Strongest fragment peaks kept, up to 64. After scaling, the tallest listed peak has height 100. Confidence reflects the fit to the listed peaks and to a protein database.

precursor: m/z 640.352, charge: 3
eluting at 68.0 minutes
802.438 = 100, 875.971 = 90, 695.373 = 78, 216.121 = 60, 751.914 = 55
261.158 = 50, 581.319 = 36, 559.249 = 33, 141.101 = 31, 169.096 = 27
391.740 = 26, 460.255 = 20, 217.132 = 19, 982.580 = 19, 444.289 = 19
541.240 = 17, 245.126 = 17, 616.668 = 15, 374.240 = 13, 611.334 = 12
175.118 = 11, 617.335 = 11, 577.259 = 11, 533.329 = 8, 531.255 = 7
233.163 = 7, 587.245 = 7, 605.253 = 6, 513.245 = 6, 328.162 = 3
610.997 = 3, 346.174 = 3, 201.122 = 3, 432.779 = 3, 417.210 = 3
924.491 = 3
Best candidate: APFTILDLEGRFDVVAR, probability 0.99
Modified residues: none | Theoretical neutral mass: 1918.0312 Da | Explained intensity: 64% | Bond coverage: 9 of 16 | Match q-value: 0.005 | Observed mass: 1918.034 Da
Peaks accounted for: 175.118 is y1 | 444.289 is y4 | 460.255 is y8^2 | 581.319 is y10^2 | 695.373 is y12^2 | 751.914 is y13^2 | 802.438 is y14^2 | 875.971 is y15^2 | 924.491 is y16^2 | 616.668 is y16^3 | 169.096 is b2 | 417.210 is b4 | 141.101 is a2 | 217.132 is int. PF-28 | 245.126 is int. PF | 328.162 is int. PFT-18 | 346.174 is int. PFT

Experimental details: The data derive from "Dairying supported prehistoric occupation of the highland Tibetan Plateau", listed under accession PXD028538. Conditions of this sample: extract: SP3 protein extraction, tryptic peptides. Proteins were cut into peptides with trypsin. The mass spectrometer used for acquisition was Q Exactive.